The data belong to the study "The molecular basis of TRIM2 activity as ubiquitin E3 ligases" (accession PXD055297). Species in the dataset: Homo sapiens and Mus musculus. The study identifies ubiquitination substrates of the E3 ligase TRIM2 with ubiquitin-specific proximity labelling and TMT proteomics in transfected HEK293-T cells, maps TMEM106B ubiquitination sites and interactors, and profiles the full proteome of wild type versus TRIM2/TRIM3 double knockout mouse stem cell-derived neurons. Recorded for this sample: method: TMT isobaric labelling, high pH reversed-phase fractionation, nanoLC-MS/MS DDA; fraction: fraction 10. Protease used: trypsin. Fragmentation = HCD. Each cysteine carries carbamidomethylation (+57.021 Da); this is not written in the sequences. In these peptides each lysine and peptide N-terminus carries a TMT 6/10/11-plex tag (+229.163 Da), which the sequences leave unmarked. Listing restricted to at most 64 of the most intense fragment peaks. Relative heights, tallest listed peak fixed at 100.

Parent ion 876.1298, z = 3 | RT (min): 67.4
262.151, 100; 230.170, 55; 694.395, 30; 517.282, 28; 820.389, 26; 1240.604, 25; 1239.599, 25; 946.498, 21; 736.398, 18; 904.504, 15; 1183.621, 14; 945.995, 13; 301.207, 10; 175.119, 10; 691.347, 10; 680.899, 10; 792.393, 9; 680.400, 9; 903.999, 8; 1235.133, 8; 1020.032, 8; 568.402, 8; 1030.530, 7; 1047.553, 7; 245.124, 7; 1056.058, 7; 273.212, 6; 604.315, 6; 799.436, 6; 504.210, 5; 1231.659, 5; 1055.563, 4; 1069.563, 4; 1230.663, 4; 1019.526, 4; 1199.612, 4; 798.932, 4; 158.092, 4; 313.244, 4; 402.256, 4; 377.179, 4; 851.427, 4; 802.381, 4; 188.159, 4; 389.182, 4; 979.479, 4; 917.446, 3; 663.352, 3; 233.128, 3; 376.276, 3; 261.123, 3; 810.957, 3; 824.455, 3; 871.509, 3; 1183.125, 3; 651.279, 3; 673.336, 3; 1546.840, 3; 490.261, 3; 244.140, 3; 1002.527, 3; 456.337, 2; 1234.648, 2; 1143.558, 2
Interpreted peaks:
y_1	175.119
y_2	262.151
y_3	377.179
y_4	490.261
y_6	736.398
y_7	851.427
y_8	979.479
y_10	1239.599
y_11^2	798.932
y_13^2	903.999
y_16^2	1055.563
b_1	301.207
b_2	402.256
b_3	517.282
b_4	604.315
b_5	691.347
b_6	820.389
b_7	917.446
b_8	1030.530
b_9^2	694.395
b_11^2	824.455
b_13^2	945.995
b_14^2	1019.526
b_17^2	1183.125
y_1-NH3	158.092
y_2-H2O	244.140
y_2-NH3	245.124
b_5-H2O	673.336
b_6-H2O	802.381
a_1	273.212
a_5	663.352
a_6	792.393
a_8	1002.527
internal PY-CO	233.128
internal PY	261.123
internal PYQ	389.182
internal PYQD	504.210
internal PLK	568.402
internal PYQDF	651.279
intact tag	230.170
y_11^2 13C	799.436
y_13^2 13C	904.504
b_13^2 13C	946.498
b_14^2 13C	1020.032
y_16^2 13C	1056.058
y_10 13C	1240.604
Proposed peptide: ATDSSEPLKPYQDFVIDSR
How sure: 99%
Mods: only the fixed ones
Molecular formula: C111[13C]8H186N26[15N]2O38
Monoisotopic mass: 2625.3692 Da
Mass error: -0.6 ppm
Taxon: Mus musculus
Precursor neutral mass: 2625.368 Da
Residues the ladder does not order: P10-Y11